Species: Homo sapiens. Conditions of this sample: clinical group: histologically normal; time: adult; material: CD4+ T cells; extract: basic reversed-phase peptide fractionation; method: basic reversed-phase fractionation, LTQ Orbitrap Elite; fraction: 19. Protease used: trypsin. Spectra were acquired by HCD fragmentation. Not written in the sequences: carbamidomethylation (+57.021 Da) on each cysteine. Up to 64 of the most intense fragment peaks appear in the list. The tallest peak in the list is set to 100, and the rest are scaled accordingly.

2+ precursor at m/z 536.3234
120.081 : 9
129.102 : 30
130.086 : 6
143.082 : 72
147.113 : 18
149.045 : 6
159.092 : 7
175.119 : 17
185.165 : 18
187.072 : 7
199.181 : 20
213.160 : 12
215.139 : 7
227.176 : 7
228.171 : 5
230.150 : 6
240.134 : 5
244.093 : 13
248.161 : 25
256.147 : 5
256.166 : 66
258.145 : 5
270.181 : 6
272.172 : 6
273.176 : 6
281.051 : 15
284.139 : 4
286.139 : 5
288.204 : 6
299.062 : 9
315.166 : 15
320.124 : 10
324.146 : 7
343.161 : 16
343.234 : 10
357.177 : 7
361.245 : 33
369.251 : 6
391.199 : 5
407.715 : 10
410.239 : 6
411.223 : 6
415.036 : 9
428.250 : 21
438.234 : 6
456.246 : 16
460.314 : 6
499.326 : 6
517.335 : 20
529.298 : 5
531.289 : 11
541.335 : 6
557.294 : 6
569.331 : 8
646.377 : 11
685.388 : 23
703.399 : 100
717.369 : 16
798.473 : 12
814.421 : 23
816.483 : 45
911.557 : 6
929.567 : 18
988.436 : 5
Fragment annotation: 129.102 -> y1-H2O | 130.086 -> y1-NH3 | 143.082 -> b1 | 147.113 -> y1 | 185.165 -> int VL-CO | 187.072 -> int GE | 199.181 -> int LL-CO | 213.160 -> int VL | 215.139 -> int LT | 227.176 -> int LL | 228.171 -> a2 | 230.150 -> y2-H2O | 244.093 -> int GEG | 248.161 -> y2 | 256.166 -> b2 | 270.181 -> int GVL | 286.139 -> int EGV | 343.161 -> int GEGV | 343.234 -> y3-H2O | 357.177 -> int LGEG | 361.245 -> y3 | 369.251 -> b3 | 460.314 -> y4 | 499.326 -> y5-H2O | 517.335 -> y5 | 646.377 -> y6 | 685.388 -> y7-H2O | 703.399 -> y7 | 798.473 -> y8-H2O | 816.483 -> y8 | 911.557 -> y9-H2O | 929.567 -> y9
Rank 1: (+43.01)-VLLGEGVLTK
Reliability: good
Lower-ranked matches: (+43.01)-VLIGEGVLTK (speculative)
Modified residues: carbamylation on the N-terminus | Formula: C48H86N12O15 | Monoisotopic mass: 1070.6336 Da | Cleavages seen: 9 of 9 | Observed mass: 1070.632 Da